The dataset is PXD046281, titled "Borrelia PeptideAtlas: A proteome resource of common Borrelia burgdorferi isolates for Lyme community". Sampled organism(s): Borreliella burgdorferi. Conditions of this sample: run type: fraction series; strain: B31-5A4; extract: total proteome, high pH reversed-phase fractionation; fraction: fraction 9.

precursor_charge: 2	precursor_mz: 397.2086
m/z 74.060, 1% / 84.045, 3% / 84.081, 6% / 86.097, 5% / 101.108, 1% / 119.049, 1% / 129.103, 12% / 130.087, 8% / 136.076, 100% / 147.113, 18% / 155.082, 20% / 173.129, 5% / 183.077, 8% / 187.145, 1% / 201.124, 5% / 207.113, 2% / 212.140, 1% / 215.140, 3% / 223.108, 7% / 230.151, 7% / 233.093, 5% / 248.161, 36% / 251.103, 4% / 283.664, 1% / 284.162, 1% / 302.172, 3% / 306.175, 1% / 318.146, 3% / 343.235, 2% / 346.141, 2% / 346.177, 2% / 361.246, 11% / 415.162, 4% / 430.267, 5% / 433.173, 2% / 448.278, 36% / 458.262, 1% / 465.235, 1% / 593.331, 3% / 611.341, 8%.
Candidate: (-18.01)-EAYSLTK (confidence 0.99)
Formula: C36H56N8O12
Precursor error: +1.1 ppm
Matched intensity: 97%
Bond coverage: 5 of 6
Measured neutral mass: 792.403 Da
Order taken from the database: E1-A2
Marked peaks: 74.060 -> Imm-T; 84.045 -> a1; 84.081 -> Imm-K-NH3; 86.097 -> Imm-L/I; 101.108 -> Imm-K; 129.103 -> y1-H2O; 130.087 -> y1-NH3; 136.076 -> Imm-Y; 147.113 -> y1; 155.082 -> a2; 173.129 -> int SL-CO; 183.077 -> b2; 187.145 -> int LT-CO; 201.124 -> int SL; 215.140 -> int LT; 223.108 -> int YS-CO; 230.151 -> y2-H2O; 233.093 -> int YS-H2O; 248.161 -> y2; 251.103 -> int YS; 284.162 -> int SLT-H2O; 302.172 -> int SLT; 306.175 -> y5^2; 318.146 -> a3; 343.235 -> y3-H2O; 346.141 -> b3; 361.246 -> y3; 415.162 -> b4-H2O; 430.267 -> y4-H2O; 433.173 -> b4; 448.278 -> y4; 465.235 -> int YSLT; 593.331 -> y5-H2O; 611.341 -> y5